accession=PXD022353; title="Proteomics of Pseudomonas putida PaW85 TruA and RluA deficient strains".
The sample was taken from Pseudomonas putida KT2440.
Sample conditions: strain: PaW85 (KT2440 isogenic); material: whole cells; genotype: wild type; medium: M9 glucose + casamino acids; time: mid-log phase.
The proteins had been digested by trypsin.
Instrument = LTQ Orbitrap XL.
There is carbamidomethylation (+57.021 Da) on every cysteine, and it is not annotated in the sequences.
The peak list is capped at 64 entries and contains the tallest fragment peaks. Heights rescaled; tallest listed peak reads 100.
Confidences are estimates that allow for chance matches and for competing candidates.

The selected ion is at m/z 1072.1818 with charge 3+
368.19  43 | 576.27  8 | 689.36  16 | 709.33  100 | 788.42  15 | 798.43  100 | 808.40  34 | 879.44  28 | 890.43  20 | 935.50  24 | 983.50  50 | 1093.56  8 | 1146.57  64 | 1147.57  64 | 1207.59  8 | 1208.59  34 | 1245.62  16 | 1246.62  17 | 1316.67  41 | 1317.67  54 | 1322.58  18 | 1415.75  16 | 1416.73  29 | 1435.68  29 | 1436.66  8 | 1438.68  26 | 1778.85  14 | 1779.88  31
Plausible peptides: {"DIKEQEVYMGEIPLMTEN(+0.98)GTFVINGTER": 0.90}
Calculated mass: 3213.5210 Da; Error: +0.8 ppm; Cleavages seen: 9 of 27; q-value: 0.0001; Organism: Pseudomonas putida; Residues whose order the peaks leave open: D1-E11, P13-M15, T16-E17, G19-T20, N24-R28
Peak identities:
368.19  43 <?> | 576.27  8 <y5> | 689.36  16 <y6> | 709.33  100 <b12-18^2> | 788.42  15 <y7> | 798.43  100 <?> | 808.40  34 <?> | 879.44  28 <?> | 890.43  20 <y16^2> | 935.50  24 <y8> | 983.50  50 <?> | 1093.56  8 <y10> | 1146.57  64 <?> | 1147.57  64 <?> | 1207.59  8 <?> | 1208.59  34 <y11> | 1245.62  16 <?> | 1246.62  17 <?> | 1316.67  41 <?> | 1317.67  54 <?> | 1322.58  18 <b11> | 1415.75  16 <?> | 1416.73  29 <?> | 1435.68  29 <b12> | 1436.66  8 <?> | 1438.68  26 <y13> | 1778.85  14 <?> | 1779.88  31 <y16>